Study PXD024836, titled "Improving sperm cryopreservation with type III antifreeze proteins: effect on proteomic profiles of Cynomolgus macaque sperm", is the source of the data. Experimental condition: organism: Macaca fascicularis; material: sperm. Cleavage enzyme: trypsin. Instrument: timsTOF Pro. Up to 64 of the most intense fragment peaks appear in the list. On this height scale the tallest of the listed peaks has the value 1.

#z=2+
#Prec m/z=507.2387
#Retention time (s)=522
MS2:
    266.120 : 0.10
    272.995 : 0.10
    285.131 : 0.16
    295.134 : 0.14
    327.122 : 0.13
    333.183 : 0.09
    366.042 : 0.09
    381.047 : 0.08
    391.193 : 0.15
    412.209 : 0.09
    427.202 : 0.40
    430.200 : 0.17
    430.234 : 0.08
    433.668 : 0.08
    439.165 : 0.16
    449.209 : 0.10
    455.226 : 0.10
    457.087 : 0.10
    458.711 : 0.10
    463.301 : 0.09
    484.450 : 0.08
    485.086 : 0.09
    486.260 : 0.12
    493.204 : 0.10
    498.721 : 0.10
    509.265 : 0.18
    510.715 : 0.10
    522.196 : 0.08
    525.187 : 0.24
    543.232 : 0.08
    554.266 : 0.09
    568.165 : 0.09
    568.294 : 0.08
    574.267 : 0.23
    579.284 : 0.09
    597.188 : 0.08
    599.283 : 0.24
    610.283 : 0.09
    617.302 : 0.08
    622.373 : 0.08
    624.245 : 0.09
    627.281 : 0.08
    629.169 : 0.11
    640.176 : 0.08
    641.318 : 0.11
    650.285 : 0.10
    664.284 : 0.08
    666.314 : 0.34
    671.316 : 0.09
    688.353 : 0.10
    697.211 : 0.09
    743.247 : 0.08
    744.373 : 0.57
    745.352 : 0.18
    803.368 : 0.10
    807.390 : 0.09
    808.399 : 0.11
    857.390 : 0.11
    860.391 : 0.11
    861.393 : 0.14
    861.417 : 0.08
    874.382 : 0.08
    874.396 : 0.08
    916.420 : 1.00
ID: PGDGLFHDR (confidence 99%)
Elemental formula: C44H64N14O14
Theoretical neutral mass: 1012.4726 Da
Explained intensity: 31%
Backbone bonds with an ion: 6 of 8
Neutral mass: 1012.463 Da
Ion assignments: 327.122 b4; 427.202 y3; 430.200 y7²⁺; 458.711 y8²⁺; 498.721 prec-NH3²⁺; 574.267 y4; 744.373 y6; 916.420 y8